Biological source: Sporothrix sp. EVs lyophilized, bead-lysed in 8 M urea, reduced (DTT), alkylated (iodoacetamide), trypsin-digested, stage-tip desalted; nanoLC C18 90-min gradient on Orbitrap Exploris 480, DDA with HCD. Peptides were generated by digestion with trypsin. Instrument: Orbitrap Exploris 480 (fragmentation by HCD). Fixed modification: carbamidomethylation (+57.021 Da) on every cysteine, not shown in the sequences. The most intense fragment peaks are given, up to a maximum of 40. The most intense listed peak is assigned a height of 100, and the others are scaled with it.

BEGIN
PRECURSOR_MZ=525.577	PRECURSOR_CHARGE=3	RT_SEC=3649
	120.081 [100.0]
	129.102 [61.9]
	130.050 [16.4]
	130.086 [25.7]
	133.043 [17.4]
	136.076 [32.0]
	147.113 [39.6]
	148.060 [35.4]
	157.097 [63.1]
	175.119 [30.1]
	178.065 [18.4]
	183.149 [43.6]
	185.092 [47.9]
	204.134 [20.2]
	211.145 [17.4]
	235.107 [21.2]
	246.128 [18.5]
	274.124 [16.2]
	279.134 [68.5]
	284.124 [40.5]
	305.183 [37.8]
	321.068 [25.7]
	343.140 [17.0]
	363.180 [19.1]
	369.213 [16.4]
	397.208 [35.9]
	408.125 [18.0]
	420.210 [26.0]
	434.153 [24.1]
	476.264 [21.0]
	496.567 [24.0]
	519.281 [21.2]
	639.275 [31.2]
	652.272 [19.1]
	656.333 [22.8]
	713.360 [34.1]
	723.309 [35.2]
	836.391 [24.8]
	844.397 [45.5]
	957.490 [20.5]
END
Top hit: SPICCIMGHVDTGK
Estimated confidence: confident
Chemical formula: C64H107N19O21S3
Share of listed intensity explained: 45%
Neutral mass: 1573.709 Da
Order not fixed by the main ion series: none
Interpreted peaks:
129.102 y1-H2O
130.086 y1-NH3
133.043 imm. C(cam)
147.113 y1
157.097 a2
185.092 b2
204.134 y2
305.183 y3
420.210 y4
434.153 internal-ICC
496.567 y13+++
519.281 y5
639.275 y11++
656.333 y6
713.360 y7
844.397 y8
957.490 y9